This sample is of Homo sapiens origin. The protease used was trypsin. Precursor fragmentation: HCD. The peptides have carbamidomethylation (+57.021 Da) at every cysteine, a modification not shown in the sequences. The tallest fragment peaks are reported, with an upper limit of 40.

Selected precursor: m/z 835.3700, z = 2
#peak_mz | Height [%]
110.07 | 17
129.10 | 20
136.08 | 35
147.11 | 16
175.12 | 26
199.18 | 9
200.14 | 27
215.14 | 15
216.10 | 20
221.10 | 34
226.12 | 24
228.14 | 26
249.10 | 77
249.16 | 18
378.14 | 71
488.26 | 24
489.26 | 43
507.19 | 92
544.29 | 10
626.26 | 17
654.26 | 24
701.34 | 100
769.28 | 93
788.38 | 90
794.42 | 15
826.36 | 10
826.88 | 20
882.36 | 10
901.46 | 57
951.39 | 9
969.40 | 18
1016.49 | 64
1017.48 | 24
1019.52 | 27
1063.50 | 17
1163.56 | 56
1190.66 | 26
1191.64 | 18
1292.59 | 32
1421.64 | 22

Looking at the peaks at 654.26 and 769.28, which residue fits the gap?
Taking the difference yields 115.02, in agreement with aspartate (D), residue mass 115.03.

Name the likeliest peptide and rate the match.
(pyro)-QHEEFDLSPDQWR
Confidence: 0.99

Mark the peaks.
701.34: y5, 769.28: b6, 507.19: b4, 788.38: y6, 249.10: b2, 378.14: b3, 1016.49: y8, 901.46: y7, 1163.56: y9, 489.26: y3, 221.10: a2, 1292.59: y10, 175.12: y1, 654.26: b5, 1421.64: y11, 969.40: b8, 626.26: a5, 110.07: immonium H, 826.36: precursor-H2O++, 882.36: b7, 951.39: b8-H2O

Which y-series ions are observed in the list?
y1, y3, y5, y6, y7, y8, y9, y10 and y11.

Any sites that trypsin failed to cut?
Count: 0.

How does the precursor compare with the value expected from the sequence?
Error +5.1 ppm vs. calculated m/z 835.3657.